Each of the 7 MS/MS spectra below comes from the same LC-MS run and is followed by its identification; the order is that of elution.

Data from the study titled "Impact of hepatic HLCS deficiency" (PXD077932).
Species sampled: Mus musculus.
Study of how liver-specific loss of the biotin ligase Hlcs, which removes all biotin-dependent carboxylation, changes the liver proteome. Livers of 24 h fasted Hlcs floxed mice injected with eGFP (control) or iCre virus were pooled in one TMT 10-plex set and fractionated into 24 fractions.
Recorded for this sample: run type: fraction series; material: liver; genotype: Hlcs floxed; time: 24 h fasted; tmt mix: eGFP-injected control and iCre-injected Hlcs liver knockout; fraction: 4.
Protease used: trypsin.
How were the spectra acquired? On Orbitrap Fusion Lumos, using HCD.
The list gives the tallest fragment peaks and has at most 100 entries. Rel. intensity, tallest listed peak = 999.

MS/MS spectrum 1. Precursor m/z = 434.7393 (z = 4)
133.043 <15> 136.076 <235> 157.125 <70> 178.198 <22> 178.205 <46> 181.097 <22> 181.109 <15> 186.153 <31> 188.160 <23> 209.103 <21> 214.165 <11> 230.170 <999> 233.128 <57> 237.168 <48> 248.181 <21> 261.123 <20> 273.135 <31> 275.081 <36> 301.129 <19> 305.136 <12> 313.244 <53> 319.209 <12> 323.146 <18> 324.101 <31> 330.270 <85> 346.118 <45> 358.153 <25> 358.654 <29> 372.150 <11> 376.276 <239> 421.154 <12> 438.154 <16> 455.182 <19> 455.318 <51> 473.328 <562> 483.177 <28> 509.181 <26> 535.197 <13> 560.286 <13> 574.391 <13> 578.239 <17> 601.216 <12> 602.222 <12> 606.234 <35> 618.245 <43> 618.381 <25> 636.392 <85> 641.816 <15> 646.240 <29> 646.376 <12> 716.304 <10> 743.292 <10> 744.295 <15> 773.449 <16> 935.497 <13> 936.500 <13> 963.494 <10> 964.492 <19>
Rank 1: K(+229.16)PYC(+57.02)NAHYPK(+229.16) (85%)
Mods: a TMT 6/10/11-plex tag on K1, carbamidomethylation on C4 and a TMT 6/10/11-plex tag on K10 | Share of listed intensity explained: 75% | Cleavages seen: 6 of 9 | Observed mass: 1734.928 Da
What each peak is: 133.043: immonium C(cam) | 136.076: immonium Y | 230.170: whole tag | 237.168: y2++ | 323.146: int. NAH | 330.270: a1 | 346.118: int. C(+57.02)NA | 376.276: y1 | 421.154: int. PYC(+57.02) | 455.318: b2 | 473.328: y2 | 483.177: int. C(+57.02)NAH | 509.181: int. YC(+57.02)NA | 535.197: int. PYC(+57.02)N | 606.234: int. PYC(+57.02)NA | 618.381: b3 | 636.392: y3 | 743.292: int. PYC(+57.02)NAH | 773.449: y4 | 935.497: a6 | 936.500: a6 M+1 | 963.494: b6

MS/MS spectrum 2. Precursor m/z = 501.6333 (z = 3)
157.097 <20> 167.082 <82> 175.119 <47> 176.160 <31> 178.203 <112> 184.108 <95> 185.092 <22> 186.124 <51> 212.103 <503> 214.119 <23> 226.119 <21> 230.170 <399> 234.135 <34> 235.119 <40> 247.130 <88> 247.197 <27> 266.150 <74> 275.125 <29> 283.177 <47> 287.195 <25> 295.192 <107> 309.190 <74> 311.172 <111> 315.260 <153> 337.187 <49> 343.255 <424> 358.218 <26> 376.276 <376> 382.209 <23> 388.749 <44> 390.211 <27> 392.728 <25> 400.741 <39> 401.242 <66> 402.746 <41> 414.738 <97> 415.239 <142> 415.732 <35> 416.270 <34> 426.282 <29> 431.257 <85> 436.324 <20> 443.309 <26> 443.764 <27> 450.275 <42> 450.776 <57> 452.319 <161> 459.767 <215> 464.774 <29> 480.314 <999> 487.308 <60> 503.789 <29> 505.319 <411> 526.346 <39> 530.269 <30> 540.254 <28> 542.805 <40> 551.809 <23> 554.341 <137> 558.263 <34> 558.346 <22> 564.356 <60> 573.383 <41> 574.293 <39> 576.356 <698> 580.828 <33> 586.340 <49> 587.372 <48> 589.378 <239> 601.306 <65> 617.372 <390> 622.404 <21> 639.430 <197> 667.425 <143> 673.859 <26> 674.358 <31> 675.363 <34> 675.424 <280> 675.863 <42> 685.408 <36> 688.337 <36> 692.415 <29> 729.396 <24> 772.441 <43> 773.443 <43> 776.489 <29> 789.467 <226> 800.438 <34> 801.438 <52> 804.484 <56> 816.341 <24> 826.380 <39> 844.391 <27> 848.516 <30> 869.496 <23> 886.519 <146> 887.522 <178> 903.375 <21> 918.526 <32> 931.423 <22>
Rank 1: (+229.16)-IHHPNVAEK(+229.16) (99%)
Mods: a TMT 6/10/11-plex tag on the N-terminus and a TMT 6/10/11-plex tag on K9 | Share of listed intensity explained: 64% | Cleavages seen: 8 of 8 | Observed mass: 1501.878 Da
What each peak is: 184.108: int. PN-CO | 186.124: int. NV-CO | 212.103: int. PN | 214.119: int. NV | 230.170: whole tag | 235.119: int. HP | 247.130: int. HH-CO | 275.125: int. HH | 309.190: b3++ | 311.172: int. PNV | 315.260: a1 | 343.255: b1 | 376.276: y1 | 382.209: int. PNVA | 414.738: b5++ | 443.764: y6++ | 452.319: a2 | 480.314: b2 | 487.308: y2-H2O | 505.319: y2 | 558.346: y3-H2O | 576.356: y3 | 580.828: y8++ | 589.378: a3 | 617.372: b3 | 675.424: y4 | 772.441: y5-NH3 | 773.443: y5-NH3 M+1 | 789.467: y5 | 869.496: y6-NH3 | 886.519: y6

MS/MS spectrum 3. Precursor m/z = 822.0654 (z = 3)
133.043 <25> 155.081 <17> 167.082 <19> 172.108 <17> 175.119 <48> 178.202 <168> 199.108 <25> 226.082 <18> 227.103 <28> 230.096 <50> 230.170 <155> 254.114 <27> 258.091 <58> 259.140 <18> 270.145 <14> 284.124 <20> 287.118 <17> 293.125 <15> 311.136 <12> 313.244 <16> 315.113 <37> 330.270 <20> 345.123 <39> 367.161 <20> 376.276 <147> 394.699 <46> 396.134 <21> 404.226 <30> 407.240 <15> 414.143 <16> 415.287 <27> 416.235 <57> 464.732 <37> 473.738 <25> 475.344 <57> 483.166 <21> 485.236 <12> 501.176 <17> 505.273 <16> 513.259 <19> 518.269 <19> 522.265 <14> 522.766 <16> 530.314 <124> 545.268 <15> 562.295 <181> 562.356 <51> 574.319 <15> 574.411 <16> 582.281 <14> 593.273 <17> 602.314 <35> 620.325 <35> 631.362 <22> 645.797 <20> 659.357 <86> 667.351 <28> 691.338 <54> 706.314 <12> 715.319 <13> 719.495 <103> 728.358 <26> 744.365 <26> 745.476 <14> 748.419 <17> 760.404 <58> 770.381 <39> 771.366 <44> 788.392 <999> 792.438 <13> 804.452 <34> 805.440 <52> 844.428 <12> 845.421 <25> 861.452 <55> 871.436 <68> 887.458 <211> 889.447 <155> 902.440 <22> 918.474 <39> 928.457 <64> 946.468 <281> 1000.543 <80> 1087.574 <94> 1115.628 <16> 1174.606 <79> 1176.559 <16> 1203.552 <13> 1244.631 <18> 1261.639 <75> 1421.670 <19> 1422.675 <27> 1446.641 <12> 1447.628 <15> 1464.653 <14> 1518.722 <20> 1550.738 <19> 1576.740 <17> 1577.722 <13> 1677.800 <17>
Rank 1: K(+229.16)GDEETGPC(+57.02)SSSLVPEGTGATR (95%)
Mods: a TMT 6/10/11-plex tag on K1 and carbamidomethylation on C9 | Share of listed intensity explained: 72% | Cleavages seen: 17 of 21 | Observed mass: 2463.174 Da
What each peak is: 133.043: immonium C(cam) | 155.081: int. GP | 175.119: y1 | 199.108: int. PE-CO | 227.103: int. PE | 230.096: int. PC(+57.02)-CO | 230.170: whole tag | 258.091: int. PC(+57.02) | 259.140: y2-NH3 | 284.124: int. PEG | 315.113: int. GPC(+57.02) | 330.270: a1 | 345.123: int. PC(+57.02)S | 394.699: b5++ | 404.226: y4 | 415.287: b2 | 464.732: b7-H2O++ | 473.738: b7++ | 505.273: y5 | 513.259: b8-H2O++ | 522.265: b8++ | 522.766: b8++ M+1 | 530.314: b3 | 545.268: y6-NH3 | 562.295: y6 | 593.273: b9-H2O++ | 631.362: a4 | 645.797: b10++ | 659.357: b4 | 691.338: y7 | 760.404: a5 | 771.366: b5-NH3 | 788.392: b5 | 861.452: a6 | 871.436: b6-H2O | 887.458: y9 | 889.447: b6 | 918.474: a7 | 928.457: b7-H2O | 946.468: b7 | 1000.543: y10 | 1087.574: y11 | 1174.606: y12 | 1203.552: b9 | 1261.639: y13 | 1421.670: y14 | 1422.675: y14 M+1 | 1446.641: b12-H2O | 1447.628: b12-NH3 | 1464.653: b12 | 1518.722: y15 | 1577.722: b13

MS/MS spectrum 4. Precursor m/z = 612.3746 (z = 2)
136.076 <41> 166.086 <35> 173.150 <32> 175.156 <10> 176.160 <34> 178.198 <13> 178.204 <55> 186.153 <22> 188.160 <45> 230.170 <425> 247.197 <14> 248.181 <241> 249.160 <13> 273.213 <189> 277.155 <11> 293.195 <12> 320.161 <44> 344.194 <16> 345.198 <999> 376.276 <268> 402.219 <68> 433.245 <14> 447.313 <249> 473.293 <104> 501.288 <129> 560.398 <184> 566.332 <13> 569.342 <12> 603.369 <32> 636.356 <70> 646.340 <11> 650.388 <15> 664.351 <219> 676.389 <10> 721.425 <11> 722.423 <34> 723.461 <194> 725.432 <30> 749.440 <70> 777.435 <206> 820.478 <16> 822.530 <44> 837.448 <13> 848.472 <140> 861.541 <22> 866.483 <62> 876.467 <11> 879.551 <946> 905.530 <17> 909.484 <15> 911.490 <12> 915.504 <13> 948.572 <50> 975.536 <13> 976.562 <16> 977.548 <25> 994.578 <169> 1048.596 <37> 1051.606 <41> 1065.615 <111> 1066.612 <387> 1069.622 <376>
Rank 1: (+229.16)-N(+0.98)GVYLAK(+229.16) (99%)
Mods: a TMT 6/10/11-plex tag on the N-terminus, deamidation on N1 and a TMT 6/10/11-plex tag on K7 | Share of listed intensity explained: 67% | Cleavages seen: 6 of 6 | Observed mass: 1222.735 Da
What each peak is: 136.076: immonium Y | 230.170: whole tag | 249.160: int. YL-CO | 277.155: int. YL | 320.161: int. GVY | 345.198: b1 | 376.276: y1 | 402.219: b2 | 433.245: int. GVYL | 447.313: y2 | 473.293: a3 | 501.288: b3 | 560.398: y3 | 603.369: parent-H2O++ | 636.356: a4 | 646.340: b4-H2O | 664.351: b4 | 723.461: y4 | 749.440: a5 | 777.435: b5 | 820.478: a6 | 822.530: y5 | 848.472: b6 | 879.551: y6

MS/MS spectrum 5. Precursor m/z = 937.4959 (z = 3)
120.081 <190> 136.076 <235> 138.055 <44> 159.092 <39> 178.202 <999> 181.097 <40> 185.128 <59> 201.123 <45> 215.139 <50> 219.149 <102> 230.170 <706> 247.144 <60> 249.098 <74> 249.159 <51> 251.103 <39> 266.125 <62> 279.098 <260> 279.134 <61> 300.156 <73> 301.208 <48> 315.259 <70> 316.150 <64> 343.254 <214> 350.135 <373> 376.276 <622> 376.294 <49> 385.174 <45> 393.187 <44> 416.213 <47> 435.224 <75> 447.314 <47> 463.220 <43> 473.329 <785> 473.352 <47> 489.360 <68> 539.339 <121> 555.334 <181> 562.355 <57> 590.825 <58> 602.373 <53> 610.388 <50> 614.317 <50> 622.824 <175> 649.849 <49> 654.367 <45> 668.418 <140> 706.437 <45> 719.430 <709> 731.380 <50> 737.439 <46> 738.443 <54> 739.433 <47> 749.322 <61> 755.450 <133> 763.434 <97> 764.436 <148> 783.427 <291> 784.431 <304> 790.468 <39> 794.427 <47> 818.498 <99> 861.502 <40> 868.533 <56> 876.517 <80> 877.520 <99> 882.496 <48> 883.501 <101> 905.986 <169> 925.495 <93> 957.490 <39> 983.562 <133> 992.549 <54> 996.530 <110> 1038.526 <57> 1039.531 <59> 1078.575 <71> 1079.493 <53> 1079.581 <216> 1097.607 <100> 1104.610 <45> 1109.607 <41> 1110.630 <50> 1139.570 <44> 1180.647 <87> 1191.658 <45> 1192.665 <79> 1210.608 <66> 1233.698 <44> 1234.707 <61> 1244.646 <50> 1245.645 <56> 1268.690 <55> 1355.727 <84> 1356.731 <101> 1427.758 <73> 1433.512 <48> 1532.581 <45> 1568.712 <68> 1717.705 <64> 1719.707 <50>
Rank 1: (+229.16)-LPDLSLDNM(+15.99)IGQSAIAGEEHPK(+229.16) via the M+1 peak (90%); or (+229.16)-LPDLSLDNM(+15.99)IGQ(+0.98)SAIAGEEHPK(+229.16) (5%)
Mods: a TMT 6/10/11-plex tag on the N-terminus, oxidation on M9 and a TMT 6/10/11-plex tag on K22 | Share of listed intensity explained: 35% | Cleavages seen: 16 of 21 | Observed mass: 2809.466 Da (M+1 peak)
What each peak is (top candidate): 230.170: whole tag | 315.259: a1 | 316.150: int. DLS | 343.254: b1 | 376.276: y1 | 473.329: y2 | 555.334: b3 | 590.825: y9++ | 610.388: y3 | 668.418: b4 | 737.439: b5-H2O | 738.443: b5-H2O M+1 | 739.433: y4 | 755.450: b5 | 783.427: y13++ | 868.533: b6 | 925.495: y6 | 983.562: b7 | 996.530: y7 | 1097.607: b8 | 1109.607: y8 | 1180.647: y9 | 1244.646: b9 | 1245.645: b9 M+1

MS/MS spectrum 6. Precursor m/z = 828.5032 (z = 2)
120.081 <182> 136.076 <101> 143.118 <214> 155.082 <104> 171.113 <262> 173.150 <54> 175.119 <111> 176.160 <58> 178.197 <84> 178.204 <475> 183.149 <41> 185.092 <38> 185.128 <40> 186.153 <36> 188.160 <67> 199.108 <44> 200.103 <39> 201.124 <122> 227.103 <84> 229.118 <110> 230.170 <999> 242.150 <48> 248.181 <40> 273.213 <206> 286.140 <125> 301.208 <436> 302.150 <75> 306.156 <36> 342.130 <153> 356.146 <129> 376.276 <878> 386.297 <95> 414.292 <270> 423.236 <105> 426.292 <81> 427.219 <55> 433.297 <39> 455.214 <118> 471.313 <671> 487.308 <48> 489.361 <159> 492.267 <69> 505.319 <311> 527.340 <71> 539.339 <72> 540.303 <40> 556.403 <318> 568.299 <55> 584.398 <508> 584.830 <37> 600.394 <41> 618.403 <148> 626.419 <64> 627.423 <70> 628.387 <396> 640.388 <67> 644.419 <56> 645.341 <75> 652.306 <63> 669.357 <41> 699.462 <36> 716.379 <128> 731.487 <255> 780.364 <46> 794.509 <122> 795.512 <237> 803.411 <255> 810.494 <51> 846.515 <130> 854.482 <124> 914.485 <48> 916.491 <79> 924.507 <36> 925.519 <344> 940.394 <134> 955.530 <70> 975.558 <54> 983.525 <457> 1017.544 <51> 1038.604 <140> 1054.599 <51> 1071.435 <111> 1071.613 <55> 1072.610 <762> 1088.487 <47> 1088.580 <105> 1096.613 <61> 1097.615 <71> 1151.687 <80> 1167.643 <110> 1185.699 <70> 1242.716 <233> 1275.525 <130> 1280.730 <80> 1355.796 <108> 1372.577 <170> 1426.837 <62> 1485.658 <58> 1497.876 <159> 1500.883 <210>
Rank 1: (+229.16)-AIGLPEDLIQ(+0.98)K(+229.16) (99%)
Mods: a TMT 6/10/11-plex tag on the N-terminus, deamidation on Q10 and a TMT 6/10/11-plex tag on K11 | Share of listed intensity explained: 51% | Cleavages seen: 10 of 10 | Observed mass: 1654.992 Da
What each peak is: 230.170: whole tag | 273.213: a1 | 301.208: b1 | 342.130: int. PED | 376.276: y1 | 386.297: a2 | 414.292: b2 | 455.214: int. LPED | 471.313: b3 | 487.308: y2-H2O | 505.319: y2 | 556.403: a4 | 568.299: int. PEDLI | 584.398: b4 | 600.394: y3-H2O | 618.403: y3 | 731.487: y4 | 810.494: b6 | 846.515: y5 | 925.519: b7 | 975.558: y6 | 1038.604: b8 | 1054.599: y7-H2O | 1072.610: y7 | 1151.687: b9 | 1185.699: y8 | 1242.716: y9 | 1280.730: b10 | 1355.796: y10

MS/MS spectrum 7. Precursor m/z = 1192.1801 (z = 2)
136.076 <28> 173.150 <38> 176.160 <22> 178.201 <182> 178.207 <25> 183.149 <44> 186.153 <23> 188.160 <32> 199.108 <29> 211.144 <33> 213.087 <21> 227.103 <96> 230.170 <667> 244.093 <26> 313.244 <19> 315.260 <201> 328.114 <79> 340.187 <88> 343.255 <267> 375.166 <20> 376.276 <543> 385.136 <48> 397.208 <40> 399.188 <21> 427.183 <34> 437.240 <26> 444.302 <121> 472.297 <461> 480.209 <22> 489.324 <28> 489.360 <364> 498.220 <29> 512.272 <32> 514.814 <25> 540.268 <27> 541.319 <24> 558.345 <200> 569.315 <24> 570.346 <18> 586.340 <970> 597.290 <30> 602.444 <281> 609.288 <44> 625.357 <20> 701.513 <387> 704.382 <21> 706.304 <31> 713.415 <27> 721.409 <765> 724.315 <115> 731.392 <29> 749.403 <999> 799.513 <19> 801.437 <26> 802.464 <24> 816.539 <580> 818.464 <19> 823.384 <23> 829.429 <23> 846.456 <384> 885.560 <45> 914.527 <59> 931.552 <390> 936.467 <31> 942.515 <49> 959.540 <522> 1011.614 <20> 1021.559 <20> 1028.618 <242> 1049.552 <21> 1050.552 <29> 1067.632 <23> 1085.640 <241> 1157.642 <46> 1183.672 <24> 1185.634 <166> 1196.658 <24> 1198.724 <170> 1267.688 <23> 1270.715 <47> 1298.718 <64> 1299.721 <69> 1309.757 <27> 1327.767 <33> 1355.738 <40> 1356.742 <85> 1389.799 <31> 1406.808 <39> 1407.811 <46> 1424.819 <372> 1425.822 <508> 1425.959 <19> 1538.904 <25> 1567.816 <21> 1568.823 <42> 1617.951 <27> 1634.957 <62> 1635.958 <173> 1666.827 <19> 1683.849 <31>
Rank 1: (+229.16)-LENYPIPELGPN(+0.98)DVLLK(+229.16) (99%)
Mods: a TMT 6/10/11-plex tag on the N-terminus, deamidation on N12 and a TMT 6/10/11-plex tag on K17 | Share of listed intensity explained: 84% | Cleavages seen: 15 of 16 | Observed mass: 2382.346 Da
What each peak is: 136.076: immonium Y | 183.149: int. PI-CO | 199.108: int. PE-CO | 211.144: int. PI | 213.087: int. PN(+0.98) | 227.103: int. PE | 230.170: whole tag | 244.093: int. EN | 315.260: a1 | 328.114: int. PN(+0.98)D | 340.187: int. IPE | 343.255: b1 | 375.166: int. NYP | 376.276: y1 | 385.136: int. GPN(+0.98)D | 397.208: int. PELG | 427.183: int. PN(+0.98)DV | 437.240: int. PIPE | 444.302: a2 | 472.297: b2 | 489.360: y2 | 540.268: int. PN(+0.98)DVL | 558.345: a3 | 569.315: b3-NH3 | 586.340: b3 | 602.444: y3 | 609.288: int. PELGPN(+0.98) | 701.513: y4 | 721.409: a4 | 731.392: b4-H2O | 749.403: b4 | 799.513: y5-NH3 | 816.539: y5 | 818.464: a5 | 829.429: b5-NH3 | 846.456: b5 | 942.515: b6-NH3 | 959.540: b6 | 1028.618: y7 | 1067.632: y8-H2O | 1085.640: y8 | 1157.642: a8 | 1183.672: parent-NH3++ | 1185.634: b8 | 1198.724: y9 | 1298.718: b9 | 1299.721: b9 M+1 | 1309.757: y10-H2O | 1327.767: y10 | 1355.738: b10 | 1406.808: y11-H2O | 1407.811: y11-H2O M+1 | 1424.819: y11 | 1425.822: y11 M+1 | 1567.816: b12 | 1634.957: y13